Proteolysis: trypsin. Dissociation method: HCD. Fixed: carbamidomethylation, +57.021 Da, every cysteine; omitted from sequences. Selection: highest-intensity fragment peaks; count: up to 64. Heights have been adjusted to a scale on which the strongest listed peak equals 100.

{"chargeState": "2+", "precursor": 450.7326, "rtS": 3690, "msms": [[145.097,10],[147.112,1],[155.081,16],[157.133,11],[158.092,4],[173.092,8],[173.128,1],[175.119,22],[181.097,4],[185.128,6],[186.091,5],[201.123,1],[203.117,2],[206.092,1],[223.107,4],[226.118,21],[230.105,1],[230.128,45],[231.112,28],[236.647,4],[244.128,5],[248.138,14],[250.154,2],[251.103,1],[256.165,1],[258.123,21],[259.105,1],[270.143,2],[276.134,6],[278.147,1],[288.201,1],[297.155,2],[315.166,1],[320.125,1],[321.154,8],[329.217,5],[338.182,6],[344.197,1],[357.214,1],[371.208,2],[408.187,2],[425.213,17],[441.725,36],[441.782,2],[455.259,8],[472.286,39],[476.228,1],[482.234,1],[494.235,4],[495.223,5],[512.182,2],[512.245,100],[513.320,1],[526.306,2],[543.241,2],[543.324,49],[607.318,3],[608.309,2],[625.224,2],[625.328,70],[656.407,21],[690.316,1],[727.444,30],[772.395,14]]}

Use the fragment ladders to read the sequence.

With a charge of 2+, the precursor at m/z 450.7326 amounts to 899.451 Da as a neutral molecule.

y series read C-terminus first; origin at water plus a proton (19.018):
y1 175.119: +156.101 = R
y2 338.182: +163.063 = Y
y3 425.213: +87.031 = S
y4 512.245: +87.032 = S
y5 625.328: +113.083 = L/I
y6 772.395: +147.067 = F
From the last y ion up to MH+: 128.06 = Q

Assigned peptide QFISSYR, theoretical mass 899.450 Da. These steps cannot tell L from I.

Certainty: 99%
Peak annotations: 158.092 is y1-NH3, 173.128 is int(IS-CO), 175.119 is y1, 201.123 is int(IS), 223.107 is int(SY-CO), 248.138 is a2, 251.103 is int(SY), 258.123 is b2-H2O, 259.105 is b2-NH3, 276.134 is b2, 321.154 is y2-NH3, 338.182 is y2, 371.208 is b3-H2O, 408.187 is y3-NH3, 425.213 is y3, 441.725 is precursor-H2O++, 494.235 is y4-H2O, 495.223 is y4-NH3, 512.245 is y4, 607.318 is y5-H2O, 608.309 is y5-NH3, 625.328 is y5, 772.395 is y6
Apparently also in the isolation window: ATAIAPSLR [z=2] - 173.092 is b2, 244.128 is b3, 288.201 is y2, 357.214 is b4, 472.286 is y4, 543.324 is y5, 656.407 is y6, 727.444 is y7